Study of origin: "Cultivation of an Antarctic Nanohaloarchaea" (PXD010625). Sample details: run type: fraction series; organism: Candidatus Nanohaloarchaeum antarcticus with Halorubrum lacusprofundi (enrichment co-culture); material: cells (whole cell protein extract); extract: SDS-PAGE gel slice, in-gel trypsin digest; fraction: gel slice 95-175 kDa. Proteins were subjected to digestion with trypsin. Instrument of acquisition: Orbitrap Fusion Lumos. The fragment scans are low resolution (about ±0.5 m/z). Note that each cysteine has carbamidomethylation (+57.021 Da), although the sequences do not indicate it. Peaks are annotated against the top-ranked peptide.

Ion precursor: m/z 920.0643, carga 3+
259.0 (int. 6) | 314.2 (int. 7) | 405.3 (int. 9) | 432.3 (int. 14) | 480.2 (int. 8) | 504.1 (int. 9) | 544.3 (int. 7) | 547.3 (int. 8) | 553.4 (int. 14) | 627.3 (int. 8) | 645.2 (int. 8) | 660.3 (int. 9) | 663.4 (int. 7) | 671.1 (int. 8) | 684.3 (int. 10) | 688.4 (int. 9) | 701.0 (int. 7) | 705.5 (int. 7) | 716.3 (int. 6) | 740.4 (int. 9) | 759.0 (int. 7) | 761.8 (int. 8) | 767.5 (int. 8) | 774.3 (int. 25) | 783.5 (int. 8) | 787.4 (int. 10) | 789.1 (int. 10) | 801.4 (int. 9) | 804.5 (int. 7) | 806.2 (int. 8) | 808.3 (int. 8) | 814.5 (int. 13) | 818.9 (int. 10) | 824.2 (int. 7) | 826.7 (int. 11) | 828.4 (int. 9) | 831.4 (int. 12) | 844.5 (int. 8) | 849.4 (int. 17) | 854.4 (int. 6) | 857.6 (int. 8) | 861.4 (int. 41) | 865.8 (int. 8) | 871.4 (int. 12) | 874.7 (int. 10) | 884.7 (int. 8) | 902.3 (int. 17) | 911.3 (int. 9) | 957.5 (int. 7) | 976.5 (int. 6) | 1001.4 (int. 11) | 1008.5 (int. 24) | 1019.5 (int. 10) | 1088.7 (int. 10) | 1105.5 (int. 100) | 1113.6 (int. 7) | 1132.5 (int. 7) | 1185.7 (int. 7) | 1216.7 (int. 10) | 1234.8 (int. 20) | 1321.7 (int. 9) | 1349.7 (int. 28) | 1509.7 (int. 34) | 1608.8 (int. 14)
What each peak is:
y4	432.3
y5 +D	547.3
y6 +L	660.3
y7 +N	774.3
y8 +S	861.4
y9 +F	1008.5
y10 +P	1105.5
y10^2	553.4
y11 +E	1234.8
y12 +D	1349.7
y13 +C	1509.7
y14 +V	1608.8
b6	663.4
b7 +W	849.4
b12^2	705.5
y8-NH3	844.5
y11-H2O	1216.7
b3-H2O	314.2
b6-H2O	645.2
b7-H2O	831.4
b9-H2O	1019.5
b10-H2O	1132.5
a4	405.3
Peptide: ESDTTEWSTIVCDEPFSNLDAEGR (confident)
PTMs: only the fixed ones
Molecular formula: C115H172N30O47S
Theoretical neutral mass: 2757.1712 Da
Precursor mass error: -0.0 ppm
Cleavages seen: 13 of 23
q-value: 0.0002